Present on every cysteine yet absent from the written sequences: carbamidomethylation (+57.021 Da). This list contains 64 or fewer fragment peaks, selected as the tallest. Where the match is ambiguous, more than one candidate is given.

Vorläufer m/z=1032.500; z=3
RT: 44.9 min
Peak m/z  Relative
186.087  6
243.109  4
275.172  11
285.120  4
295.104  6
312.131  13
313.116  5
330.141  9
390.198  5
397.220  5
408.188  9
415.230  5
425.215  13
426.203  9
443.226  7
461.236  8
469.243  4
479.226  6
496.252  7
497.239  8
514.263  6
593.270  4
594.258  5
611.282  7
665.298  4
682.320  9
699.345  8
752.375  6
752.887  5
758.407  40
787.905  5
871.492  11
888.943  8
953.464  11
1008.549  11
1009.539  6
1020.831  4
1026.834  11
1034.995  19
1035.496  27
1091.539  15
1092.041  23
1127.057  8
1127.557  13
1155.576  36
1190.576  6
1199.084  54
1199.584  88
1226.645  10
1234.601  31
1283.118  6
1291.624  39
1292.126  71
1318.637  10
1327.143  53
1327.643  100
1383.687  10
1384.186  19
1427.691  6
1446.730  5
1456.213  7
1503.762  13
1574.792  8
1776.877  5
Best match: ANGSIANASGALYEW(ox)AGGYAFHLPTVADAGK [90%]
Molecular formula: C139H203N37O44 | Matched intensity: 91% | Bond coverage: 22 of 30 | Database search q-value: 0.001 | Taxon: Ferrimicrobium acidiphilum | Neutral mass: 3094.478 Da
Fragment annotation: b2 (186.087), b3 (243.109), y3 (275.172), b4-H2O (312.131), b4-NH3 (313.116), b4 (330.141), y4 (390.198), a5 (415.230), b5-H2O (425.215), b5-NH3 (426.203), b5 (443.226), y5 (461.236), b6-H2O (496.252), b6-NH3 (497.239), b6 (514.263), b7-NH3 (611.282), b8-NH3 (682.320), b8 (699.345), y8 (758.407), y16++ (787.905), y9 (871.492), y17++ (888.943), y18++ (953.464), y10 (1008.549), precursor-NH3+++ (1026.834), y19++ (1034.995), y19++ isotope (1035.496), y20++ (1091.539), y20++ isotope (1092.041), y21++ (1127.057), y21++ isotope (1127.557), y22++ (1155.576), b13 (1190.576), y23++ (1199.084), y23++ isotope (1199.584), y24++ (1234.601), y25-NH3++ (1283.118), y25++ (1291.624), y25++ isotope (1292.126), y26-NH3++ (1318.637), y26++ (1327.143), y26++ isotope (1327.643), y27++ (1383.687), y27++ isotope (1384.186), y14 (1446.730), y15 (1503.762), y16 (1574.792), y17 (1776.877)

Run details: This sample is of Ferrimicrobium acidiphilum DSM 19497 origin. The sample: strain: DSM 19497; material: cells. Digestion: trypsin. Instrument and fragmentation method: Orbitrap Fusion, HCD.